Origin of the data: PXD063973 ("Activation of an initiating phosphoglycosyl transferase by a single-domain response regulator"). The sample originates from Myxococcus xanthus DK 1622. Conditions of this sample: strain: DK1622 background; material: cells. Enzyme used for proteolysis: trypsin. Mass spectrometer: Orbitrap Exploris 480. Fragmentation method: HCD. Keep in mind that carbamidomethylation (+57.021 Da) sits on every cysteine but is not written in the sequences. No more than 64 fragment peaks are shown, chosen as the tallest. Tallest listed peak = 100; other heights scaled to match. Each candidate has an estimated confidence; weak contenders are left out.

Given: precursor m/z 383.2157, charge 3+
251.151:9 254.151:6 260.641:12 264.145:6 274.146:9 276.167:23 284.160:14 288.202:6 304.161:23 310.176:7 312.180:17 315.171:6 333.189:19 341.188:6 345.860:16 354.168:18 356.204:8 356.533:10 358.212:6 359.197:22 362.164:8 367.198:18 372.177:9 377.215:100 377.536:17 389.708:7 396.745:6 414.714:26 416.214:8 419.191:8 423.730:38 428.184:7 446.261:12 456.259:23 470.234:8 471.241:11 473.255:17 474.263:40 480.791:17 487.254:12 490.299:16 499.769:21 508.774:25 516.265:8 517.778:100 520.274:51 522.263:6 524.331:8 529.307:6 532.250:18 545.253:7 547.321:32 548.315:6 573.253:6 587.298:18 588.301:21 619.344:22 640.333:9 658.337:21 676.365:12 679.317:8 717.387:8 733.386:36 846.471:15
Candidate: ISTLNVHAHR (99%)
Molecular formula: C49H82N18O14
Calculated mass: 1146.6258 Da
Explained intensity: 44%
Bonds covered: 7 of 9
Organism: Myxococcus xanthus
Identified fragments:
y(2)	312.180
y(4)	520.274
y(4)²⁺	260.641
y(5)	619.344
y(5)²⁺	310.176
y(6)	733.386
y(6)²⁺	367.198
y(7)	846.471
y(8)²⁺	474.263
y(9)²⁺	517.778
b(5)	529.307
y(9)-H2O²⁺	508.774
b(3)-H2O	284.160
p-H2O³⁺	377.215
p-NH3³⁺	377.536
STLN internal	416.214